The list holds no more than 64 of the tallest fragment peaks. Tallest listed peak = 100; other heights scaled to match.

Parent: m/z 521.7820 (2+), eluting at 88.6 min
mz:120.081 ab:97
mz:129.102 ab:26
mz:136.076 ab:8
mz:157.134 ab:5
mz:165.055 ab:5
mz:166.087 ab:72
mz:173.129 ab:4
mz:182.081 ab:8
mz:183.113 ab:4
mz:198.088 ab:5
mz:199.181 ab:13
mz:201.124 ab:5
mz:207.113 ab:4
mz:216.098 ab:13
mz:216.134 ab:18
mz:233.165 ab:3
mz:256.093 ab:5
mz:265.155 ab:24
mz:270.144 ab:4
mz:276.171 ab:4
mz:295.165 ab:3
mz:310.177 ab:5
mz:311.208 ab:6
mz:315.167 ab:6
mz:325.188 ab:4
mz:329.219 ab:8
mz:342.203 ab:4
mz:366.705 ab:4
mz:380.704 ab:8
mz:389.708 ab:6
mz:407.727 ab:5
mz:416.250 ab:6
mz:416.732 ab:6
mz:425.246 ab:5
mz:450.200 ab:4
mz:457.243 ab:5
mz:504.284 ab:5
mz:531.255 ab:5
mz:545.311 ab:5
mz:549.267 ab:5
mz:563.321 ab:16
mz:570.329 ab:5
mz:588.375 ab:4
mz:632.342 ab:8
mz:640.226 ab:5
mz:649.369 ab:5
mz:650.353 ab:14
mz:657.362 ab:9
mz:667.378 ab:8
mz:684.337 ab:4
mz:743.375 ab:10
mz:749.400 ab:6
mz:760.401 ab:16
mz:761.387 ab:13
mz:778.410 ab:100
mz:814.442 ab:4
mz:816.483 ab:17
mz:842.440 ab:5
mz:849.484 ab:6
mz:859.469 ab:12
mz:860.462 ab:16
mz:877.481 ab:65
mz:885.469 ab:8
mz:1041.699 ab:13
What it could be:
1. SKLSFSQVF - 99%
Modified residues: none
Chemical formula: C49H75N11O14
Calculated mass: 1041.5495 Da
Mass error: -0.0 ppm
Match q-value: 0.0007
Source protein: Anaphase-promoting complex subunit 5 (ANAPC5, Q9UJX4)
Protein positions: 144-152
Measured neutral mass: 1041.549 Da
Stretches of unproven order: S1-K2
Peak assignments:
120.081	imm(F)
166.087	y1
173.129	internal LS-CO
183.113	internal LS-H2O
198.088	internal SQ-H2O
201.124	internal LS
216.098	internal SQ
216.134	b2
265.155	y2
311.208	b3-H2O
315.167	internal SQV
329.219	b3
380.704	b7-H2O^2
389.708	b7^2
416.250	b4
450.200	internal SFSQ
545.311	b5-H2O
563.321	b5
632.342	b6-H2O
650.353	b6
760.401	b7-H2O
761.387	b7-NH3
778.410	b7
849.484	a8
859.469	b8-H2O
877.481	b8
Another precursor seems to contribute: GTDLSIFKY/2 at m/z 522.27, with y1 182.081, y2 310.177, y3 457.243, y4 570.329, y5 657.362, y7 885.469

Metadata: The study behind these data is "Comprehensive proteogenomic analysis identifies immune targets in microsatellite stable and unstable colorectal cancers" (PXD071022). The sample was obtained from Homo sapiens. Sample conditions: material: primary tumor tissue (colon); clinical group: colorectal adenocarcinoma; extract: HLA class I peptides (W6/32 immunoprecipitation). Sample preparation did not include digestion with a protease. Which instrument? Orbitrap Ascend.